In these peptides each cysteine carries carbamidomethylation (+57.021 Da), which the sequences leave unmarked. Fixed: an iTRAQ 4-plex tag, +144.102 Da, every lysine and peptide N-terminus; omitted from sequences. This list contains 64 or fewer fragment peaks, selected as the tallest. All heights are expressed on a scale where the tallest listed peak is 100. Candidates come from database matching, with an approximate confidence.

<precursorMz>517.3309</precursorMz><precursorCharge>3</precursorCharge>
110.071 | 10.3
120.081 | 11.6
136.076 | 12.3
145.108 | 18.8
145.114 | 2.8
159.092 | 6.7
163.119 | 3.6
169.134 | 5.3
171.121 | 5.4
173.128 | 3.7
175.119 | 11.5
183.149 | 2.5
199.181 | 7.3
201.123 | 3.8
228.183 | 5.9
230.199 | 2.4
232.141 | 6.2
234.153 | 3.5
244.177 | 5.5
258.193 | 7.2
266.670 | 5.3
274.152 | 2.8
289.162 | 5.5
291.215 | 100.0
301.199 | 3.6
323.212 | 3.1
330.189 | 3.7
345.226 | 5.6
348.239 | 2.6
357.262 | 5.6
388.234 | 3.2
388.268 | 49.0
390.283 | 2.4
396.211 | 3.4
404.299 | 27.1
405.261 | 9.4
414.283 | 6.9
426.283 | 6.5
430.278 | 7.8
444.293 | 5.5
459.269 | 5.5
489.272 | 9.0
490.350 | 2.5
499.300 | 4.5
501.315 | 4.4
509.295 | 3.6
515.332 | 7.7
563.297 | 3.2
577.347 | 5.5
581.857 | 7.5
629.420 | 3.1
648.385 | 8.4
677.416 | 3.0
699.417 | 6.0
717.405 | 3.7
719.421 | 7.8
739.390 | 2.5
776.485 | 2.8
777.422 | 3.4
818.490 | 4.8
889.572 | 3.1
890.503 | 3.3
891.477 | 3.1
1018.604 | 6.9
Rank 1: SIVAFLKDPK
Match probability: 90%
Modified residues: only the fixed ones | Formula: C65[13C]9H124N15[15N]3O17 | Precursor mass error: +6.7 ppm | Explained intensity: 46% | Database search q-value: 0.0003 | Protein match: Protein disulfide-isomerase A5 (Pdia5, Q921X9) | Location: 128-137 | Species: Mus musculus
Identified fragments:
120.081 Imm-F
145.108 tag ion
232.141 b(1)
291.215 y(1)
345.226 b(2)
388.234 internal KD
388.268 y(2)
426.283 b(3)-H2O
444.293 b(3)
501.315 internal LKD
515.332 b(4)
581.857 b(8) 2+
648.385 internal FLKD

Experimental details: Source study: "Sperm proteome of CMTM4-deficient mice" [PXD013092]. The sample was sourced from Mus musculus. Sample details: material: sperm; itraq mix: Cmtm4 knockout and wild type. Digestion protease: trypsin. Which instrument? Q Exactive.